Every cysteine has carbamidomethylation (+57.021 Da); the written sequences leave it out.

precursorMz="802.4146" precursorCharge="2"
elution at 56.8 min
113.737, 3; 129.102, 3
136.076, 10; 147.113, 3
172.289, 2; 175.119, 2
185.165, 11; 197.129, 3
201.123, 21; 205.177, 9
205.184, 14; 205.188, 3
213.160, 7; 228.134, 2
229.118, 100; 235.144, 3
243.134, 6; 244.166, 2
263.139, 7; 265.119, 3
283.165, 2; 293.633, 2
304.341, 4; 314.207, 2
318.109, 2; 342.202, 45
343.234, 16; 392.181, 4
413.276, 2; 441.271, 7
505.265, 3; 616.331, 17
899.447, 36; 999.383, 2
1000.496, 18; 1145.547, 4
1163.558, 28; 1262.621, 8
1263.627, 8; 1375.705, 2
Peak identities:
y1 147.113
y3 343.234
y6 616.331
y9 899.447
y10 1000.496
y11 1163.558
y12 1262.621
y13 1375.705
b2 229.118
b3 342.202
b4 441.271
y1-H2O 129.102
y11-H2O 1145.547
a2 201.123
a3 314.207
a4 413.276
internal IV-CO 185.165
internal PV 197.129
internal IV 213.160
internal VY-CO 235.144
internal EI 243.134
internal VY 263.139
internal YT 265.119
internal EIVY 505.265
imm Y 136.076
y12 M+1 1263.627
Best match: VEIVYTPADGSEPVK
P(correct): 99%
Next best: nothing close
PTMs: none; Calculated mass: 1602.8141 Da; Precursor mass error: +0.3 ppm; Bonds covered: 8 of 14; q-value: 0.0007; Order not fixed by the main ion series: V1-E2, P7-D9, G10-E12, P13-V14

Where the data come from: enzyme=trypsin. MS instrument: Q Exactive.